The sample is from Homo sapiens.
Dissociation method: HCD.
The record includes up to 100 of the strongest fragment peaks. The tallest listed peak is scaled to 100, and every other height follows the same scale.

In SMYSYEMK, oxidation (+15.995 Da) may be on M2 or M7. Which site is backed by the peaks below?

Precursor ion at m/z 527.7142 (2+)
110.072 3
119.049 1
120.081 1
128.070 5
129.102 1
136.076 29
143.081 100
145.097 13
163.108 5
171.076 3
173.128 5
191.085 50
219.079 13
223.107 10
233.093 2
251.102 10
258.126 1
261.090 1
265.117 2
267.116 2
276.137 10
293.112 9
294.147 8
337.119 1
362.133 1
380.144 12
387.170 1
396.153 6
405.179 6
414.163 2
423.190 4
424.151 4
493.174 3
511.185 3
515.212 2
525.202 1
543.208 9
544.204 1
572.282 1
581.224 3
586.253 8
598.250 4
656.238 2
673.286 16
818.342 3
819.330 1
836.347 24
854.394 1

Ion(s) b2 at 219.079, y5 at 673.286 and y6 at 836.347: match for M7, no match for M2. The site of modification is M7; the peptide is SMYSYEM[+15.9949]K.

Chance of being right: 0.99
Fragment ions: 191.085 is a2; 136.076 is immonium Y; 836.347 is y6; 673.286 is y5; 219.079 is b2; 380.144 is SYE internal; 276.137 is y2-H2O; 543.208 is YSYE internal; 586.253 is y4; 294.147 is y2; 405.179 is y3-H2O; 396.153 is YSY-H2O internal; 423.190 is y3; 818.342 is y6-H2O; 414.163 is YSY internal; 362.133 is SYE-H2O internal; 129.102 is y1-H2O